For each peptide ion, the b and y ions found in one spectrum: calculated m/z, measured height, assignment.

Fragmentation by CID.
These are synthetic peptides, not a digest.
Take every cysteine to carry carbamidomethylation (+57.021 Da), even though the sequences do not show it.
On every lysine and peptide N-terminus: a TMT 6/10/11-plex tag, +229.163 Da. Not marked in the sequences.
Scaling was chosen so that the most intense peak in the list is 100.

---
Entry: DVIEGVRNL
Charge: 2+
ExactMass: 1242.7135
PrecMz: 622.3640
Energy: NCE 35
mz: [246.14, 344.19, 345.20, 402.25, 444.27, 499.80, 501.31, 556.82, 557.35, 558.34, 686.39, 687.38, 743.41, 800.46, 842.48, 899.53, 998.58]
intensity: [2, 5, 35, 12, 28, 46, 1, 29, 100, 81, 65, 38, 16, 20, 20, 32, 1]
ion: ["y2", "y6++", "b1", "y3", "b2", "b7++", "y4", "b8++", "b3", "y5", "b4", "y6", "b5", "y7", "b6", "y8", "b7"]

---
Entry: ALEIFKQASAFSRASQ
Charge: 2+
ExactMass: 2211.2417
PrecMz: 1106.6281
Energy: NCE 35
mz: [414.29, 461.25, 543.33, 548.28, 656.42, 680.42, 695.35, 705.39, 723.94, 759.46, 766.38, 778.92, 803.49, 832.99, 835.46, 853.42, 876.51, 899.99, 924.45, 954.56, 956.53, 990.08, 1033.59, 1052.51, 1160.74, 1288.80, 1359.84, 1409.77, 1446.87, 1517.91, 1556.84, 1664.98, 1669.92, 1752.01, 1798.96, 1912.05]
intensity: [12, 2, 41, 5, 20, 5, 14, 7, 6, 6, 13, 13, 13, 11, 27, 20, 9, 12, 29, 59, 26, 26, 100, 31, 29, 24, 19, 22, 12, 12, 23, 11, 19, 3, 9, 7]
ion: ["b2", "y4", "b3", "y5", "b4", "b8++", "y6", "y11++", "b9++", "b10++", "y7", "y12++", "b5", "b11++", "y13++", "y8", "b12++", "y14++", "y9", "b13++", "y15++", "b14++", "b15++", "y10", "b6", "b7", "b8", "y11", "b9", "b10", "y12", "b11", "y13", "b12", "y14", "y15"]

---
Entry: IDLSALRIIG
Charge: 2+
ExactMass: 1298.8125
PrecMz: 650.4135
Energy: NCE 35
mz: [343.25, 458.28, 499.81, 556.36, 571.37, 612.90, 642.43, 658.40, 729.43, 842.55, 957.57, 1111.70]
intensity: [10, 72, 69, 31, 13, 36, 3, 9, 50, 100, 37, 1]
ion: ["b1", "b2", "b7++", "b8++", "b3", "b9++", "y6", "b4", "b5", "y8", "y9", "b8"]

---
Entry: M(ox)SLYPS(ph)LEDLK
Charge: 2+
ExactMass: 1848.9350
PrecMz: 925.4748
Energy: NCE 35
mz: [376.28, 377.21, 423.76, 464.24, 489.36, 507.26, 555.79, 577.32, 604.39, 637.32, 693.86, 733.43, 737.38, 740.39, 837.44, 846.51, 1004.44, 1013.51, 1110.56, 1117.52, 1246.56, 1273.63, 1361.59, 1386.71, 1473.74, 1474.67]
intensity: [44, 16, 2, 8, 66, 5, 3, 26, 12, 5, 5, 31, 40, 100, 24, 60, 4, 43, 50, 7, 10, 12, 17, 3, 7, 13]
ion: ["y1", "b1", "y5++", "b2", "y2", "y6++", "y7++", "b3", "y3", "y8++", "y9++", "y4", "y10++", "b4", "b5", "y5", "b6", "y6", "y7", "b7", "b8", "y8", "b9", "y9", "y10", "b10"]

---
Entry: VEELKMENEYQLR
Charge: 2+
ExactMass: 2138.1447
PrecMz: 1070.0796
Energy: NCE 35
mz: [329.24, 416.26, 458.28, 476.23, 579.32, 587.32, 594.86, 659.38, 700.41, 708.37, 716.40, 720.38, 776.92, 780.92, 822.41, 841.44, 862.45, 905.96, 926.48, 951.45, 983.02, 1057.67, 1082.49, 1188.71, 1317.75, 1431.79, 1439.75, 1552.84, 1560.83, 1681.88, 1723.90, 1810.92, 1851.96, 1965.04]
intensity: [14, 8, 30, 2, 59, 34, 4, 10, 16, 19, 18, 9, 65, 14, 79, 59, 39, 31, 100, 31, 55, 30, 39, 24, 50, 12, 31, 20, 40, 16, 12, 16, 9, 30]
ion: ["b1", "y3", "b2", "y7++", "y4", "b3", "b6++", "b7++", "b4", "y5", "b8++", "y9++", "y10++", "b9++", "y6", "y11++", "b10++", "y12++", "b11++", "y7", "b12++", "b5", "y8", "b6", "b7", "b8", "y9", "y10", "b9", "y11", "b10", "y12", "b11", "b12"]

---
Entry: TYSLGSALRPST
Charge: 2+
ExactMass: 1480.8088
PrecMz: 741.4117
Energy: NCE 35
mz: [304.15, 331.22, 394.72, 460.25, 494.28, 494.77, 573.34, 576.31, 581.31, 589.84, 638.37, 644.37, 681.88, 694.40, 731.40, 751.42, 788.43, 838.45, 901.51, 909.49, 988.54, 1022.57, 1151.61, 1178.67]
intensity: [7, 12, 1, 4, 9, 2, 5, 12, 22, 100, 2, 6, 46, 15, 10, 9, 23, 9, 13, 17, 20, 11, 23, 5]
ion: ["y3", "b1", "y8++", "y4", "b2", "y10++", "y5", "y11++", "b3", "b9++", "b10++", "y6", "b11++", "b4", "y7", "b5", "y8", "b6", "y9", "b7", "y10", "b8", "y11", "b9"]

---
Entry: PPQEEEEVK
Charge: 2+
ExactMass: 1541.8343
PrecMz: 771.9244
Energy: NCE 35
mz: [327.22, 367.22, 376.28, 424.28, 475.34, 552.33, 560.29, 604.39, 608.82, 681.38, 733.43, 810.42, 862.47, 939.46, 991.51, 1068.50, 1119.57, 1167.57, 1216.63]
intensity: [3, 2, 70, 2, 68, 27, 2, 48, 7, 67, 52, 41, 56, 62, 22, 93, 6, 76, 100]
ion: ["b1", "y4++", "y1", "b2", "y2", "b3", "y7++", "y3", "y8++", "b4", "y4", "b5", "y5", "b6", "y6", "b7", "y7", "b8", "y8"]

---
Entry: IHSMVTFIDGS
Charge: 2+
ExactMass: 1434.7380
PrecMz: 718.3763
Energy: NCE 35
mz: [278.10, 343.25, 391.18, 399.23, 449.75, 480.31, 523.29, 538.25, 547.25, 567.35, 579.83, 637.34, 639.30, 665.85, 698.39, 738.37, 797.45, 898.50, 956.44, 1045.57, 1093.50, 1158.65]
intensity: [1, 2, 4, 6, 15, 5, 33, 4, 1, 3, 26, 100, 18, 56, 9, 2, 29, 14, 1, 13, 1, 4]
ion: ["y3", "b1", "y4", "b5++", "b6++", "b2", "b7++", "y5", "y10++", "b3", "b8++", "b9++", "y6", "b10++", "b4", "y7", "b5", "b6", "y9", "b7", "y10", "b8"]

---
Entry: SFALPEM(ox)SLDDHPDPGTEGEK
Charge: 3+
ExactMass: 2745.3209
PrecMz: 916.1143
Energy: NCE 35
mz: [376.28, 464.27, 473.76, 505.32, 535.31, 562.34, 579.80, 648.39, 691.38, 705.84, 745.44, 763.35, 792.43, 794.88, 819.89, 843.41, 849.45, 863.41, 874.49, 900.92, 936.93, 946.50, 949.45, 977.96, 1021.52, 1028.48, 1049.98, 1061.53, 1093.00, 1106.52, 1121.51, 1142.04, 1158.58, 1186.03, 1215.57, 1221.64, 1295.64, 1336.67, 1451.69]
intensity: [15, 7, 9, 2, 13, 13, 7, 33, 4, 13, 4, 11, 7, 22, 4, 4, 13, 7, 15, 35, 2, 100, 2, 2, 4, 4, 11, 7, 4, 2, 4, 2, 35, 4, 2, 4, 17, 9, 11]
ion: ["y1", "b2", "y7++", "y2", "b3", "y3", "y9++", "b4", "y4", "y11++", "b5", "y12++", "y5", "b12++", "y13++", "b13++", "y6", "y14++", "b6", "b14++", "y15++", "y7", "b15++", "b16++", "b7", "b17++", "y17++", "y8", "b18++", "y18++", "b19++", "y19++", "y9", "b20++", "y20++", "b9", "y10", "b10", "b11"]

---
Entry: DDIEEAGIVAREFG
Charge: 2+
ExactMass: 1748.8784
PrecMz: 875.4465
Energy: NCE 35
mz: [345.20, 460.22, 508.25, 573.31, 579.29, 678.36, 699.87, 702.35, 703.35, 764.40, 791.44, 831.39, 837.93, 848.46, 902.43, 919.50, 959.45, 1048.54, 1072.54, 1171.60, 1177.58, 1242.64, 1290.67, 1405.70]
intensity: [23, 100, 5, 22, 12, 19, 37, 48, 11, 43, 7, 63, 17, 29, 23, 69, 61, 47, 45, 27, 33, 10, 78, 27]
ion: ["b1", "b2", "y4", "b3", "y5", "y6", "b11++", "b4", "y13++", "b12++", "y7", "b5", "b13++", "y8", "b6", "y9", "b7", "y10", "b8", "b9", "y11", "b10", "y12", "y13"]

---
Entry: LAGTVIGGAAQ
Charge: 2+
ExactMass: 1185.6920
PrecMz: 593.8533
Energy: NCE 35
mz: [218.11, 289.15, 343.25, 346.17, 403.19, 414.29, 471.31, 516.28, 572.36, 615.35, 671.43, 716.39, 773.42, 784.51, 841.53, 844.45, 898.56, 969.59, 1040.63]
intensity: [28, 3, 6, 6, 48, 5, 3, 38, 25, 3, 43, 2, 3, 68, 12, 6, 9, 77, 100]
ion: ["y2", "y3", "b1", "y4", "y5", "b2", "b3", "y6", "b4", "y7", "b5", "y8", "y9", "b6", "b7", "y10", "b8", "b9", "b10"]